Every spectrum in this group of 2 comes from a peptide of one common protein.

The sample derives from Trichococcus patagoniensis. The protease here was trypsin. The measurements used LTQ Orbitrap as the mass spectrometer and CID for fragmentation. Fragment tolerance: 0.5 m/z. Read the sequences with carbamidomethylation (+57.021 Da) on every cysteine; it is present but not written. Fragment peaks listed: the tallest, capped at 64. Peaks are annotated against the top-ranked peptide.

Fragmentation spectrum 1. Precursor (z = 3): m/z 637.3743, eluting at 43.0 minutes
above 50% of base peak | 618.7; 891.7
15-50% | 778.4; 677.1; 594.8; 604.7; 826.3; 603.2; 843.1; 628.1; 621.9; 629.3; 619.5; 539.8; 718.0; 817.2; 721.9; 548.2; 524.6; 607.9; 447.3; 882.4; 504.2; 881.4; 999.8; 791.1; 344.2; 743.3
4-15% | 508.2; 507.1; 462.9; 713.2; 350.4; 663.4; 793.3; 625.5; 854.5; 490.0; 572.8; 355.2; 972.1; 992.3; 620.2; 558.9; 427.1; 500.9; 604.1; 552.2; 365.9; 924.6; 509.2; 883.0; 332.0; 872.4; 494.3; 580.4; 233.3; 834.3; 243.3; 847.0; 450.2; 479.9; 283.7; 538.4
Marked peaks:
- y2-NH3, 243.3
- b3, 355.2
- b4-H2O, 450.2
- y15 3+, 594.8
- y10 2+, 607.9
- b12 2+, 718.0
- y12 2+, 721.9
- y13 2+, 778.4
- b14 2+, 826.3
- y14 2+, 843.1
- y15 2+, 891.7
Best hit: KPEIVERLEVLQSELK
Assignment confidence: 0.99
Other candidates: none

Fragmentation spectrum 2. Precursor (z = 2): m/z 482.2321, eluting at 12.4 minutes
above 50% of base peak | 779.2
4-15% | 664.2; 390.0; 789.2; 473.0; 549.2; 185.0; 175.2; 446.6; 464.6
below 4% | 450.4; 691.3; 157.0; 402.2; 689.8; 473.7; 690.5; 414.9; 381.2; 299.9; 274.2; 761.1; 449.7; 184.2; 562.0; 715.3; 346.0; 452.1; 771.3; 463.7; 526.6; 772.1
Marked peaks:
- y1, 175.2
- b2, 185.0
- y2, 274.2
- b3, 299.9
- y6 2+, 390.0
- y3, 402.2
- b4, 414.9
- y7 2+, 446.6
- prec-H2O 2+, 473.0
- y4, 549.2
- y5, 664.2
- b7-H2O, 771.3
- y6, 779.2
- b7, 789.2
Best hit: ALDDM(ox)QVR
Assignment confidence: 0.99
Other candidates: none

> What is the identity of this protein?
Proline--tRNA ligase (proS, A0A2T5I971).

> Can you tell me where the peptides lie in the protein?
KPEIVERLEVLQSELK (296-311), ALDDMQVR (379-386).

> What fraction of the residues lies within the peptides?
Sequence coverage: 24/479 residues, 5%.